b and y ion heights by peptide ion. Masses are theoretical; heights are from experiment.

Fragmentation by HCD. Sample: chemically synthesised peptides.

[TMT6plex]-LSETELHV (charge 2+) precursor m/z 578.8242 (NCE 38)
118.086: 1 [y1]; 255.145: 51 [y2]; 343.254: 21 [b1]; 368.229: 6 [y3]; 430.286: 6 [b2]
520.285: 4 [b7++]; 559.329: 12 [b3]; 660.377: 18 [b4]; 789.419: 100 [b5]; 902.503: 52 [b6]

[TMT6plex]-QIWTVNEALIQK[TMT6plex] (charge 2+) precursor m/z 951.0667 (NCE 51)
358.229: 100 [b1]; 376.276: 9 [y1]; 471.313: 30 [b2]; 504.334: 6 [y2]; 617.418: 2 [y3]
657.392: 13 [b3]; 758.440: 8 [b4]; 857.508: 2 [b5]; 971.551: 2 [b6]

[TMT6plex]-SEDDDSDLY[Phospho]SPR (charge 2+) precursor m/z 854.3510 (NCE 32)
175.119: 18 [y1]; 272.172: 36 [y2]; 317.202: 17 [b1]; 359.204: 18 [y3]; 446.245: 21 [b2]
561.272: 58 [b3]; 602.233: 10 [y4]; 676.299: 53 [b4]; 715.317: 100 [y5]; 791.326: 74 [b5]
830.344: 10 [y6]; 878.358: 7 [b6]; 917.376: 59 [y7]; 993.385: 80 [b7]; 1032.403: 29 [y8]
1106.469: 15 [b8]; 1147.430: 25 [y9]; 1262.457: 7 [y10]; 1349.498: 11 [b9]; 1391.500: 3 [y11]
1436.530: 8 [b10]

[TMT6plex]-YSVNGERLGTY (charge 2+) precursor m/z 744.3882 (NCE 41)
182.081: 33 [y1]; 283.129: 18 [y2]; 393.234: 66 [b1]; 480.266: 100 [b2]; 518.275: 21 [b7++]
579.334: 68 [b3]; 603.327: 5 [b9++]; 609.336: 37 [y5]; 693.377: 57 [b4]; 738.378: 5 [y6]
750.398: 55 [b5]; 795.400: 18 [y7]; 879.441: 59 [b6]; 909.442: 23 [y8]; 1008.511: 20 [y9]
1095.543: 54 [y10]

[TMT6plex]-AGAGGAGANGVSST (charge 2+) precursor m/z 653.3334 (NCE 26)
120.066: 9 [y1]; 207.098: 29 [y2]; 294.130: 29 [y3]; 301.207: 2 [b1]; 358.229: 1 [b2]
393.198: 5 [y4]; 429.266: 8 [b3]; 450.219: 1 [y5]; 486.287: 7 [b4]; 543.309: 11 [b5]
614.346: 53 [b6]; 671.367: 39 [b7]; 742.405: 100 [b8]; 856.447: 4 [b9]; 913.469: 10 [b10]
1012.537: 13 [b11]; 1099.569: 4 [b12]

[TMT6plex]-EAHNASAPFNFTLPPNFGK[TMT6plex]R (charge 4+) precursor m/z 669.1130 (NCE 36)
175.119: 10 [y1]; 284.158: 31 [b3++]; 341.180: 72 [b4++]; 359.213: 4 [b1]; 376.698: 50 [b5++]
420.214: 31 [b6++]; 430.250: 15 [b2]; 455.733: 13 [b7++]; 474.285: 4 [y6++]; 504.259: 5 [b8++]
522.811: 100 [y7++]; 567.309: 28 [b3]; 579.353: 24 [y8++]; 612.344: 4 [y14+++]; 629.877: 41 [y9++]
634.815: 3 [b10++]; 681.352: 12 [b4]; 703.411: 41 [y10++]; 760.433: 35 [y11++]; 833.967: 23 [y12++]
839.421: 28 [b6]; 882.493: 51 [y13++]; 910.458: 31 [b7]; 947.562: 10 [y6]; 1044.615: 81 [y7]
1157.699: 9 [y8]; 1258.747: 10 [y9]

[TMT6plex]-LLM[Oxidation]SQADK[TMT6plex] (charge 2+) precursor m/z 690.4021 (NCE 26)
343.254: 1 [b1]; 376.276: 2 [y1]; 456.338: 1 [b2]; 491.303: 1 [y2]; 562.340: 1 [y3]
603.374: 1 [b3]; 690.398: 100 [y4]; 777.430: 1 [y5]; 818.464: 1 [b5]; 889.501: 1 [b6]
924.466: 1 [y6]; 1004.528: 1 [b7]; 1037.550: 1 [y7]

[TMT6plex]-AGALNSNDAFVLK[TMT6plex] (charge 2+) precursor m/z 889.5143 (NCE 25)
301.207: 32 [b1]; 358.229: 9 [b2]; 376.276: 84 [y1]; 429.266: 36 [b3]; 489.360: 67 [y2]
542.350: 47 [b4]; 588.428: 29 [y3]; 656.393: 25 [b5]; 735.497: 20 [y4]; 743.425: 13 [b6]
806.534: 100 [y5]; 857.468: 16 [b7]; 921.561: 12 [y6]; 972.495: 96 [b8]; 1035.604: 15 [y7]
1043.532: 23 [b9]; 1122.636: 24 [y8]; 1190.600: 34 [b10]; 1236.679: 36 [y9]; 1289.669: 43 [b11]
1349.763: 21 [y10]; 1402.753: 44 [b12]; 1477.821: 25 [y12]

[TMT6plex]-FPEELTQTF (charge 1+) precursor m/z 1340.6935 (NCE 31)
377.239: 89 [b1]; 474.291: 6 [b2]; 603.334: 39 [b3]; 732.377: 100 [b4]; 845.461: 72 [b5]
946.508: 60 [b6]; 964.462: 23 [y8]; 1074.567: 59 [b7]; 1175.615: 33 [b8]

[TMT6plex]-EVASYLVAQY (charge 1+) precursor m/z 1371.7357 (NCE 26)
359.213: 3 [b1]; 458.281: 7 [b2]; 529.318: 10 [b3]; 616.350: 13 [b4]; 779.414: 34 [b5]
892.498: 71 [b6]; 991.566: 100 [b7]; 1062.603: 59 [b8]; 1190.662: 43 [b9]

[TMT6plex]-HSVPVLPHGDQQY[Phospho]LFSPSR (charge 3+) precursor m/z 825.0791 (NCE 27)
175.119: 7 [y1]; 325.695: 6 [b4++]; 359.204: 18 [y3]; 367.229: 8 [b1]; 375.229: 12 [b5++]
431.771: 12 [b6++]; 446.236: 13 [y4]; 454.261: 4 [b2]; 480.297: 4 [b7++]; 548.827: 22 [b8++]
553.330: 30 [b3]; 577.338: 7 [b9++]; 593.304: 6 [y5]; 634.851: 17 [b10++]; 698.880: 11 [b11++]
706.388: 6 [y6]; 749.451: 17 [b5]; 757.825: 7 [y12++]; 762.910: 9 [b12++]; 806.351: 100 [y13++]
862.535: 70 [b6]; 862.893: 10 [y14++]; 884.424: 7 [b13++]; 940.966: 5 [b14++]; 949.418: 4 [y7]
960.954: 11 [y16++]; 1014.501: 7 [b15++]; 1054.004: 6 [y18++]; 1058.017: 6 [b16++]; 1077.476: 4 [y8]
1320.562: 4 [y10]; 1377.583: 20 [y11]; 1514.642: 4 [y12]; 1611.695: 6 [y13]

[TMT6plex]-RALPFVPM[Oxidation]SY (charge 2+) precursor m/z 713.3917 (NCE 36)
182.081: 9 [y1]; 269.113: 16 [y2]; 386.271: 8 [b1]; 407.760: 39 [b5++]; 416.149: 11 [y3]
457.295: 50 [b6++]; 505.821: 27 [b7++]; 513.201: 45 [y4]; 570.393: 17 [b3]; 579.339: 11 [b8++]
612.270: 1 [y5]; 622.855: 2 [b9++]; 667.445: 3 [b4]; 814.514: 78 [b5]; 913.582: 100 [b6]

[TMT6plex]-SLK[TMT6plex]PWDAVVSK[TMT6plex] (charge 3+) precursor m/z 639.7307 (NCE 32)
317.202: 3 [b1]; 376.276: 5 [y1]; 394.276: 25 [b3++]; 430.286: 3 [b2]; 442.802: 1 [b4++]
463.308: 21 [y2]; 535.842: 9 [b5++]; 562.376: 25 [y3]; 593.355: 100 [b6++]; 628.874: 27 [b7++]
661.445: 11 [y4]; 678.408: 32 [b8++]; 727.942: 15 [b9++]; 732.482: 40 [y5]; 744.453: 5 [y9++]
771.458: 4 [b10++]; 787.544: 5 [b3]; 800.995: 3 [y10++]; 847.509: 8 [y6]; 1033.588: 2 [y7]
1130.641: 14 [y8]; 1185.703: 2 [b6]